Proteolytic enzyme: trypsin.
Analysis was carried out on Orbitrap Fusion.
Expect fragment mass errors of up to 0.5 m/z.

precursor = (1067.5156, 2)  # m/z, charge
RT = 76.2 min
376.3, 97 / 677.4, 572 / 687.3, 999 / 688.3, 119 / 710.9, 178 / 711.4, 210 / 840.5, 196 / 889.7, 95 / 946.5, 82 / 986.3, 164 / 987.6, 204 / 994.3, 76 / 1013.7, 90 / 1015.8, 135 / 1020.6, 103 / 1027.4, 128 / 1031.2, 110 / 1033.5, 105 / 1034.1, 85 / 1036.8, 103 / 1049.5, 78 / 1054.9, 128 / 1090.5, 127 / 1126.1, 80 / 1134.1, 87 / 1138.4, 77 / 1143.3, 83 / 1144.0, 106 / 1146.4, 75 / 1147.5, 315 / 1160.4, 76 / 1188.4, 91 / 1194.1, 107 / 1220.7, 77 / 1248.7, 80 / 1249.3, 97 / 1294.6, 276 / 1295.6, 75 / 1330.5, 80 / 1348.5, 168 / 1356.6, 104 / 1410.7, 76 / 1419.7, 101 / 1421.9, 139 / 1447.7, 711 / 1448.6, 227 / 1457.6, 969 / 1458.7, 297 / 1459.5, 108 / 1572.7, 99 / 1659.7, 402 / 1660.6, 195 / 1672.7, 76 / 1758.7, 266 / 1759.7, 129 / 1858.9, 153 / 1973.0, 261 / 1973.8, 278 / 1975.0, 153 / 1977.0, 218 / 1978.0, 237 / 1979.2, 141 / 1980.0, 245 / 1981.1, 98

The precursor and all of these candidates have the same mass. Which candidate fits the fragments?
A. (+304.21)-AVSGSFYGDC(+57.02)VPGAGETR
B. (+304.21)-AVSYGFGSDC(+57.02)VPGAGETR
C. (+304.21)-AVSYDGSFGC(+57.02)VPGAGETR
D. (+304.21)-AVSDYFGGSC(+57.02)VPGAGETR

(+304.21)-AVSDYFGGSC(+57.02)VPGAGETR, listed as D.

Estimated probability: 99%
Assignments: [(687.3, "y7+"), (1457.6, "y14+"), (1447.7, "b11+"), (677.4, "b4+"), (1659.7, "y16+"), (1147.5, "y12+"), (1458.7, "y14+ iso1"), (1294.6, "y13+"), (1758.7, "y17+"), (1448.6, "b11+ iso1"), (987.6, "b6+"), (840.5, "b5+"), (1660.6, "y16+ iso1"), (1348.5, "b10+"), (1858.9, "b16+"), (1759.7, "y17+ iso1"), (1090.5, "y11+"), (688.3, "y7+ iso1"), (1033.5, "y10+"), (1419.7, "a11+"), (1572.7, "y15+"), (376.3, "b1+"), (1188.4, "b9+"), (946.5, "y9+"), (1330.5, "b10-H2O+"), (1672.7, "b14+"), (1160.4, "a9+"), (1295.6, "y13+ iso1")]